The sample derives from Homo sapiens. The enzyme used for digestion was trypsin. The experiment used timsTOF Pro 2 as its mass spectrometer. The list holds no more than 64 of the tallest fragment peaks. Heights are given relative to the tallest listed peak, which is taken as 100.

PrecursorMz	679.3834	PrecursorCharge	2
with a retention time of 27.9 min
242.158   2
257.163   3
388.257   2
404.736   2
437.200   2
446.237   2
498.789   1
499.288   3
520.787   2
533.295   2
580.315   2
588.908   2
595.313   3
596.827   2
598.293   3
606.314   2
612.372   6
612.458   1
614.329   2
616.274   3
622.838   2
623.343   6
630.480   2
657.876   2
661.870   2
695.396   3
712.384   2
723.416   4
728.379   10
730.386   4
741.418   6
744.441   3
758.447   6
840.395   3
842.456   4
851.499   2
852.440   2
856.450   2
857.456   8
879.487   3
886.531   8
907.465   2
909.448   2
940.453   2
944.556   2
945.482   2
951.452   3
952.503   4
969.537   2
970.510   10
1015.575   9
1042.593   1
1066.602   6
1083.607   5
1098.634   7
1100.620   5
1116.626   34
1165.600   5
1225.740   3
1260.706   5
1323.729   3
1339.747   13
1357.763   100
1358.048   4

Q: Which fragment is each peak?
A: y3 +LQK at 388.257; y6 +QEL at 758.447; y7 +K at 886.531; y8 +E at 1015.575; y9 +T at 1116.626; y10 2+ +Q at 622.838; b8 at 970.510; b9 +L at 1083.607; y5-H2O at 612.372; y6-NH3 at 741.418; y8-H2O 2+ at 499.288; y9-H2O at 1098.634; y10-NH3 2+ at 614.329; b7-NH3 at 840.395; b8-H2O at 952.503; b9-H2O 2+ at 533.295; prec at 1357.763

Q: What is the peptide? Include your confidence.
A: LQTEKQELLQK
Probability: 99%

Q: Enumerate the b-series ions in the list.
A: b8 and b9.

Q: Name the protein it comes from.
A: General vesicular transport factor p115 (USO1, O60763), residues 811 to 821.